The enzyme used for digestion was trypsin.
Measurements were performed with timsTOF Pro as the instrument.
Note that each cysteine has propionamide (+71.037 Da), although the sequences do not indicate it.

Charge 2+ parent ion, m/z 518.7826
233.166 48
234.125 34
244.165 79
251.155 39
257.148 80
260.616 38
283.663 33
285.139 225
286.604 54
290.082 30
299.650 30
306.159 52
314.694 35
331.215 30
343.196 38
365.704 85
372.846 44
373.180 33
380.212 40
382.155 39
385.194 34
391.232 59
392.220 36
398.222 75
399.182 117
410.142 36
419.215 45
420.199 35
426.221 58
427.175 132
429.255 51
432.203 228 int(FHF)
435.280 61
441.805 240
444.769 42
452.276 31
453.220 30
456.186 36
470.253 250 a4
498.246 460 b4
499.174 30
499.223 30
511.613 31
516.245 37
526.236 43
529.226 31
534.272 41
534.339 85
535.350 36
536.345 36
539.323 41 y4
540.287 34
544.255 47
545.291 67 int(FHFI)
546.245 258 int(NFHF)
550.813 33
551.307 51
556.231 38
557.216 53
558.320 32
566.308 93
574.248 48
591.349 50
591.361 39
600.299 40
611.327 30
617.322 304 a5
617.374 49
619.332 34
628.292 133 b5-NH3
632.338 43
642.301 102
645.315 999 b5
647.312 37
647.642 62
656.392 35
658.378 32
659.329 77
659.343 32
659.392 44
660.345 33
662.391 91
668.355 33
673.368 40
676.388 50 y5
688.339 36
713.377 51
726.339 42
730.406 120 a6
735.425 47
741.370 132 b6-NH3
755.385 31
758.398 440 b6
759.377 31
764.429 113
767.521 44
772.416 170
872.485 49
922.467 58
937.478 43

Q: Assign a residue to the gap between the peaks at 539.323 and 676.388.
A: The observed gap, 137.065, agrees with the residue mass of histidine (H), 137.059.

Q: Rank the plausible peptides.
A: VNFHFILF
Assignment confidence: confident, 98%
Next best: none close